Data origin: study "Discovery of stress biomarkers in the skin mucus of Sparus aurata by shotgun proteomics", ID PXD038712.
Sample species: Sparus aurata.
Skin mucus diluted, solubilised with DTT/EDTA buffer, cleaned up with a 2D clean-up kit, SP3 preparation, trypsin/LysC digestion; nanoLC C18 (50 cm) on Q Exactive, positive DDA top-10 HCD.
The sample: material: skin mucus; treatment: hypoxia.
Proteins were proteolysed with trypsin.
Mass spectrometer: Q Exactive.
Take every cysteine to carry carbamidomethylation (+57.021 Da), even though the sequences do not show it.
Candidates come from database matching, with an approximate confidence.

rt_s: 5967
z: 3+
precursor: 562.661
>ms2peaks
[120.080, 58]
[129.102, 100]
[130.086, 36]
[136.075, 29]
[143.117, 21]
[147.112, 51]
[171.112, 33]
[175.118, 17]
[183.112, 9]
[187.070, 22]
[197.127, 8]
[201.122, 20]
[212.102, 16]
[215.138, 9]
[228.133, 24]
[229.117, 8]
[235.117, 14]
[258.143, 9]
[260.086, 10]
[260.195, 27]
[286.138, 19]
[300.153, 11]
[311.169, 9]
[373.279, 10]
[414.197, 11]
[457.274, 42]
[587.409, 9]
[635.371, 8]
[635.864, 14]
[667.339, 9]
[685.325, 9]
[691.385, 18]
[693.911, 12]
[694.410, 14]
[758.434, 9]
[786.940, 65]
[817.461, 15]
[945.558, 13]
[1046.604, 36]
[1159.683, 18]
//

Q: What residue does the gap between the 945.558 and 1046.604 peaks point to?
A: The gap comes to 101.046. The residue that fits is threonine (T), residue mass 101.048.

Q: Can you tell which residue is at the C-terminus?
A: The residue is lysine (K).

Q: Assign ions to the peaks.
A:
* 147.112 = y1 +K
* 260.195 = y2 +L
* 373.279 = y3 +L
* 587.409 = y5 +TL
* 817.461 = y7 +DD
* 945.558 = y8 +K
* 1046.604 = y9 +T
* 1159.683 = y10 +I
* 693.911 = y12^2 +VQ
* 758.434 = y13^2 +E
* 786.940 = y14^2 +G
* 171.112 = b2 +IG
* 300.153 = b3 +E
* 129.102 = y1-18
* 130.086 = y1-17
* 635.371 = y11-18^2
* 635.864 = y11-17^2
* 143.117 = a2
* 187.070 = internal GE
* 197.127 = internal IT-18
* 201.122 = internal EV-28
* 215.138 = internal IT
* 228.133 = internal VQ
* 229.117 = internal EV
* 286.138 = internal GEV
* 414.197 = internal GEVQ
* 694.410 = y12^2 isotope

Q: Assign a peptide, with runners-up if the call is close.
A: IGEVQITKDDTLLLK
Confidence in the match: 99%

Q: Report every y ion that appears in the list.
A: y1, y2, y3, y5, y7, y8, y9, y10, y12, y13 and y14.

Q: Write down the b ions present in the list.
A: b2 and b3.

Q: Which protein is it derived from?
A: 60 kDa heat shock protein, mitochondrial (HSPD1, A0A671YK64), residues 345 to 359; it is shared, with other genes numbering 1.

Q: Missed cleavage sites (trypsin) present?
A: The count is 1, after K8.